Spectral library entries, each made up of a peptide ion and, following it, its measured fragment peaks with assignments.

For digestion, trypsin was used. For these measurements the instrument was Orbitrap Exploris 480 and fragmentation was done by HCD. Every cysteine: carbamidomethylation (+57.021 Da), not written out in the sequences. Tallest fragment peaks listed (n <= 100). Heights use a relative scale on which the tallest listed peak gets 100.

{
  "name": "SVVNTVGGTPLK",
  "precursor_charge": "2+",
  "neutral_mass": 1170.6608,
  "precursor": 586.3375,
  "mass_to_charge": [101.071, 102.055, 114.091, 120.081, 129.066, 129.102, 130.086, 136.076, 147.113, 157.097, 159.113, 167.081, 169.060, 171.149, 175.119, 183.111, 183.150, 185.092, 185.165, 186.087, 186.124, 187.108, 193.097, 197.093, 197.128, 199.108, 211.144, 214.119, 215.139, 216.098, 225.124, 227.102, 241.155, 242.153, 243.109, 244.165, 286.142, 286.177, 296.123, 297.120, 297.156, 304.162, 314.135, 315.174, 340.186, 356.192, 357.250, 365.181, 369.213, 382.207, 384.190, 396.224, 399.224, 400.221, 409.212, 427.221, 429.246, 432.218, 434.746, 458.298, 465.245, 466.232, 483.255, 484.269, 484.783, 500.280, 501.269, 503.266, 515.321, 528.270, 540.266, 542.784, 545.306, 554.330, 555.321, 556.264, 572.340, 582.319, 599.351, 616.341, 627.295, 653.401, 671.408, 703.366, 727.373, 745.383, 746.407, 754.444, 772.456, 858.466, 868.491, 869.474, 886.497, 958.493, 967.556, 968.541, 969.514, 985.567, 987.512, 1084.563],
  "intensity": [11.8, 11.8, 2.2, 2.4, 2.4, 4.5, 2.0, 6.3, 7.7, 32.8, 100.0, 1.9, 1.9, 2.5, 9.9, 1.8, 2.4, 33.2, 4.5, 7.4, 3.9, 84.9, 2.1, 3.2, 5.1, 5.5, 2.0, 15.4, 4.6, 5.5, 2.7, 16.9, 4.7, 2.7, 2.1, 8.5, 2.6, 10.8, 9.8, 3.2, 7.1, 4.6, 59.7, 6.9, 4.3, 1.8, 29.3, 1.9, 3.5, 4.1, 3.3, 2.4, 10.3, 2.8, 3.1, 9.8, 4.8, 10.7, 1.9, 3.5, 2.8, 2.6, 6.8, 3.9, 3.2, 8.6, 3.0, 2.9, 6.3, 1.9, 2.0, 8.9, 13.6, 4.2, 2.2, 5.8, 55.2, 2.7, 14.9, 36.4, 2.9, 2.0, 31.7, 1.9, 4.8, 77.6, 39.9, 1.8, 34.2, 47.2, 11.9, 11.5, 60.8, 2.1, 6.0, 11.6, 9.4, 43.0, 36.7, 2.4],
  "ion": ["", "", "", "", "", "y1-H2O", "y1-NH3", "", "y1", "internal VG", "a2", "", "", "", "", "", "internal PL-CO", "", "", "", "internal VN-CO", "b2", "", "", "", "internal TP", "internal PL", "internal VN", "", "internal NT", "", "", "", "", "", "", "", "b3", "", "", "", "", "", "", "", "", "y3", "", "internal GTPL", "b4-H2O", "", "", "", "b4", "", "", "", "", "y9-H2O(2+)", "y4", "", "", "b5-H2O", "", "", "", "b5", "", "y5", "", "", "", "", "y6-H2O", "", "", "y6", "b6-H2O", "", "", "", "y7-H2O", "y7", "", "", "", "", "y8-H2O", "y8", "", "y9-H2O", "y9-NH3", "y9", "", "y10-H2O", "y10-NH3", "", "y10", "", ""]
}
Match confidence: 99%

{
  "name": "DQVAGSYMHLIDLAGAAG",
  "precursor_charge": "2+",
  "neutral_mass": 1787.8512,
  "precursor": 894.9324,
  "mass_to_charge": [101.071, 120.081, 129.065, 133.061, 136.076, 143.081, 147.077, 155.081, 169.134, 171.112, 175.118, 185.128, 200.103, 200.138, 201.123, 215.139, 218.113, 227.065, 228.134, 229.117, 237.122, 238.121, 242.147, 244.092, 265.117, 267.151, 270.106, 271.139, 275.133, 315.164, 341.216, 343.160, 346.170, 357.176, 364.184, 369.213, 414.193, 428.211, 465.234, 641.410, 661.914, 665.811, 666.299, 678.885, 741.454, 742.458, 760.349, 786.377, 854.540, 855.551, 873.418, 876.408, 877.399, 878.391, 917.414, 923.495, 941.501, 953.607, 954.619, 988.463, 989.429, 1030.496, 1054.566, 1060.578, 1061.569, 1087.512, 1101.543, 1102.507, 1124.710, 1130.578, 1158.548, 1159.582, 1160.618, 1168.607, 1169.618, 1172.586, 1215.589, 1216.575, 1229.598, 1230.585, 1300.626, 1321.798, 1322.827, 1323.826, 1328.651, 1330.604, 1344.646, 1355.762, 1356.764, 1357.736, 1371.668, 1375.656, 1399.684, 1424.855, 1443.678, 1446.687, 1472.706, 1490.747, 1514.734, 1571.732],
  "intensity": [9.5, 23.5, 8.3, 14.1, 39.2, 10.6, 40.2, 7.2, 6.1, 8.9, 13.0, 6.7, 22.6, 6.5, 16.8, 6.6, 7.5, 8.6, 13.3, 8.4, 18.1, 6.0, 8.1, 100.0, 24.0, 6.1, 7.2, 9.9, 9.5, 10.2, 11.5, 41.4, 8.7, 6.2, 12.6, 6.1, 12.9, 6.7, 13.8, 7.9, 8.6, 17.6, 6.6, 5.9, 6.3, 8.5, 8.0, 10.7, 11.9, 16.8, 6.7, 33.1, 31.1, 8.8, 15.9, 5.8, 6.4, 10.9, 18.0, 16.5, 10.3, 8.1, 7.1, 5.8, 10.3, 9.1, 22.6, 17.7, 8.8, 9.1, 9.1, 8.9, 10.2, 11.4, 17.0, 17.5, 28.8, 12.1, 21.3, 7.5, 12.8, 11.3, 39.4, 50.4, 7.8, 31.7, 6.9, 6.6, 15.5, 8.7, 8.0, 9.9, 6.1, 11.8, 18.2, 13.1, 16.7, 6.0, 16.8, 7.5],
  "ion": ["imm Q", "", "y2-H2O", "", "imm Y", "", "y2", "", "", "", "", "", "y3-H2O", "", "", "", "y3", "b2-NH3", "internal VAG", "", "", "", "internal LAG", "b2", "", "", "", "internal AGAA", "y4", "a3", "", "b3", "y5", "internal DLAG", "", "", "b4", "", "", "", "", "b12(2+)", "", "", "", "", "", "b15(2+)", "", "", "", "", "", "", "", "", "", "", "", "", "b9", "", "", "", "", "", "", "b10", "", "", "", "", "", "", "", "", "b11", "", "", "", "y13-H2O", "", "", "", "", "b12", "", "", "", "", "", "y14", "", "", "b13", "y15", "", "", "b14", "b15"]
}
Match confidence: 99%

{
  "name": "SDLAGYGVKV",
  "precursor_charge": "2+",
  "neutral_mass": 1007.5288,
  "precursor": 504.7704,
  "mass_to_charge": [101.071, 102.055, 104.053, 110.071, 115.050, 115.086, 118.086, 120.081, 129.066, 129.102, 130.086, 131.081, 136.076, 143.118, 147.112, 149.044, 157.061, 157.133, 159.075, 159.091, 167.054, 175.071, 175.119, 185.128, 185.164, 199.180, 201.123, 203.066, 207.112, 227.174, 228.170, 229.117, 229.153, 235.107, 246.181, 247.106, 258.143, 265.118, 267.116, 270.145, 274.186, 278.113, 283.108, 288.159, 288.195, 289.162, 298.138, 299.060, 301.057, 303.174, 316.150, 329.187, 341.182, 345.249, 349.136, 349.194, 357.188, 369.175, 377.179, 387.186, 402.271, 416.036, 416.260, 418.203, 420.223, 444.205, 448.219, 476.261, 487.292, 519.255, 523.272, 531.287, 533.301, 561.310, 565.334, 567.332, 568.246, 576.308, 622.355, 664.294, 666.309, 675.377, 681.344, 689.384, 693.392, 697.295, 713.283, 715.408, 717.367, 752.379, 763.341, 774.387, 781.346, 806.477, 860.356, 861.419, 870.336, 894.428, 921.503, 922.495],
  "intensity": [5.4, 5.9, 9.1, 9.2, 4.8, 4.6, 5.2, 54.2, 3.6, 72.1, 5.5, 8.2, 20.1, 6.8, 12.7, 5.1, 29.3, 16.4, 6.0, 7.3, 4.7, 32.4, 18.5, 14.2, 4.8, 23.4, 14.0, 55.6, 12.2, 7.2, 5.8, 6.5, 4.0, 7.0, 53.0, 3.8, 7.1, 5.3, 4.9, 8.2, 6.5, 8.3, 5.3, 5.8, 5.5, 6.0, 4.2, 10.0, 5.3, 4.7, 48.7, 3.4, 7.9, 4.9, 5.1, 8.6, 21.9, 3.6, 10.5, 7.3, 18.8, 6.8, 4.3, 5.4, 12.4, 3.3, 9.9, 43.4, 6.2, 8.3, 4.0, 13.2, 4.2, 4.9, 10.4, 4.6, 5.0, 3.2, 82.0, 4.0, 13.0, 4.1, 7.9, 3.3, 100.0, 8.0, 4.3, 4.6, 6.0, 13.3, 3.9, 20.6, 36.0, 46.8, 3.3, 14.1, 4.5, 12.7, 7.5, 3.7],
  "ion": ["", "", "", "", "", "", "y1", "", "", "", "", "", "imm Y", "", "", "", "", "", "", "", "", "a2", "", "", "", "", "", "b2", "", "", "y2-H2O", "", "y2-NH3", "", "y2", "", "", "", "", "", "", "internal GYG", "", "", "", "", "b3-H2O", "", "", "", "b3", "", "", "y3", "", "", "", "b4-H2O", "internal GYGV", "b4", "y4", "", "", "", "", "b5", "", "", "", "", "", "", "", "", "y5", "", "", "", "y6", "b7", "", "", "", "", "y7", "", "", "", "", "", "", "", "", "y8", "", "", "", "", "y9", ""]
}
Match confidence: 99%

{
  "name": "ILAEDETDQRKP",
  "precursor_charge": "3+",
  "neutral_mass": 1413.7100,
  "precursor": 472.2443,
  "mass_to_charge": [102.055, 110.072, 115.087, 116.071, 120.081, 129.066, 129.102, 129.115, 130.066, 130.087, 136.076, 143.082, 147.113, 155.082, 157.133, 158.093, 169.134, 173.092, 175.119, 185.128, 197.129, 198.125, 199.181, 201.087, 201.123, 214.156, 215.138, 216.134, 217.083, 218.150, 221.128, 226.118, 227.176, 233.132, 244.130, 244.164, 245.077, 249.097, 262.150, 267.110, 274.188, 316.114, 400.267, 413.265, 425.213, 430.718, 431.208, 437.225, 439.719, 444.250, 445.155, 454.247, 455.212, 462.721, 476.284, 486.270, 494.738, 501.729, 511.315, 528.329, 537.249, 537.749, 546.254, 550.253, 554.305, 559.258, 572.257, 582.818, 594.779, 599.389, 601.306, 613.370, 623.334, 629.336, 643.350, 651.318, 655.355, 656.343, 661.228, 669.320, 676.366, 682.301, 688.376, 701.291, 714.394, 728.431, 742.413, 744.401, 758.391, 759.385, 796.406, 814.364, 873.422, 971.464, 988.471, 1002.431, 1073.483, 1074.501, 1117.503, 1186.590],
  "intensity": [18.3, 20.0, 7.2, 27.3, 7.5, 4.7, 66.4, 4.3, 3.9, 9.1, 7.6, 4.6, 18.5, 6.5, 18.2, 3.9, 4.9, 29.2, 19.0, 14.8, 12.0, 3.6, 100.0, 26.2, 6.8, 5.4, 4.5, 5.5, 6.8, 5.9, 8.9, 5.4, 30.8, 8.0, 6.1, 6.2, 13.5, 5.2, 5.1, 4.7, 13.4, 15.6, 4.7, 5.9, 5.4, 5.4, 7.2, 6.0, 5.3, 9.7, 4.2, 13.5, 6.2, 17.0, 3.9, 6.5, 16.7, 3.8, 3.9, 23.7, 3.8, 3.9, 3.8, 5.7, 6.0, 15.1, 7.4, 7.7, 86.4, 5.4, 4.1, 6.5, 3.6, 9.0, 14.1, 43.4, 12.1, 4.1, 4.2, 3.8, 9.9, 5.8, 4.5, 7.8, 4.7, 9.5, 7.2, 19.1, 3.8, 3.8, 3.8, 4.2, 25.8, 3.6, 26.3, 4.3, 10.0, 5.2, 7.2, 3.9],
  "ion": ["imm E", "", "", "y1", "", "", "", "imm R", "", "", "", "", "", "", "", "", "", "", "", "", "", "", "a2", "", "", "", "", "", "", "", "", "", "b2", "", "", "y2", "", "", "", "", "", "internal AED", "y3", "", "", "", "", "y7(2+)", "", "", "internal AEDE", "", "", "", "", "", "y8(2+)", "", "", "y4", "", "", "", "y9-H2O(2+)", "", "y9(2+)", "", "", "y10(2+)", "", "", "", "", "", "y5", "y11(2+)", "", "", "", "", "", "", "", "", "", "", "", "y6", "", "", "", "", "", "", "y8", "", "", "", "y9", ""]
}
Match confidence: 99%

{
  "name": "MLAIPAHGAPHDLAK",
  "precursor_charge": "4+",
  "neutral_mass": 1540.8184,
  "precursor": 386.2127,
  "mass_to_charge": [101.071, 104.053, 110.071, 115.087, 120.081, 129.066, 129.102, 130.066, 130.086, 136.076, 141.102, 143.118, 147.113, 157.133, 169.097, 169.134, 171.113, 171.149, 172.115, 175.119, 177.102, 183.113, 183.149, 185.128, 195.088, 199.144, 199.181, 200.140, 201.123, 205.097, 209.102, 211.144, 217.136, 218.150, 228.134, 245.132, 272.184, 288.203, 289.161, 294.119, 299.208, 306.154, 308.135, 316.166, 327.203, 331.234, 340.689, 363.175, 364.677, 369.171, 371.864, 377.735, 392.179, 406.218, 409.217, 428.288, 434.215, 437.213, 444.292, 446.262, 448.717, 452.226, 453.227, 456.279, 473.247, 484.239, 501.314, 508.772, 513.762, 514.264, 534.268, 543.361, 545.362, 546.293, 547.276, 548.288, 557.292, 557.395, 561.334, 565.309, 566.315, 600.278, 602.359, 613.837, 615.274, 622.335, 623.332, 642.425, 657.301, 662.334, 672.354, 680.371, 699.450, 751.408, 783.357, 799.375, 808.430, 945.491, 967.470, 1016.518],
  "intensity": [5.0, 99.0, 45.7, 4.0, 46.9, 6.4, 26.4, 3.3, 10.1, 10.2, 10.9, 18.3, 18.5, 89.7, 9.4, 3.0, 11.2, 9.2, 37.1, 18.5, 6.4, 11.3, 5.2, 31.7, 3.2, 4.6, 5.4, 5.0, 5.3, 6.9, 4.3, 4.5, 100.0, 15.0, 40.6, 12.3, 3.3, 4.4, 8.7, 3.9, 7.2, 9.8, 3.0, 3.5, 4.0, 12.7, 3.8, 3.2, 3.6, 3.8, 7.0, 4.7, 10.4, 4.0, 3.8, 5.9, 10.4, 5.0, 83.3, 6.0, 4.5, 20.0, 27.0, 3.7, 35.5, 8.3, 5.3, 6.3, 3.7, 4.2, 3.8, 79.1, 3.3, 3.5, 6.2, 5.6, 43.4, 3.7, 4.2, 4.4, 9.6, 7.0, 14.2, 4.8, 5.2, 8.8, 26.6, 5.6, 24.2, 3.9, 5.6, 19.3, 11.2, 5.5, 6.2, 3.5, 30.0, 7.5, 3.5, 3.3],
  "ion": ["", "imm M", "imm H", "", "", "", "y1-H2O", "", "y1-NH3", "", "", "", "y1", "", "", "", "", "", "", "", "", "", "", "", "", "", "", "y2-H2O", "y2-NH3", "", "", "", "a2", "y2", "", "b2", "", "", "", "", "", "internal PAH", "", "b3", "", "y3", "y6(2+)", "internal PAHG", "", "", "y11(3+)", "", "", "", "", "", "internal PAHGA", "internal HDLA", "", "y4", "", "", "", "", "y9(2+)", "", "", "y10(2+)", "", "", "internal PHDLA", "", "", "", "", "y11-H2O(2+)", "y11(2+)", "", "", "y5-H2O", "", "", "", "y12(2+)", "", "", "", "", "", "", "", "y6", "", "y7", "", "", "y8", "y9", "", "y10"]
}
Match confidence: 99%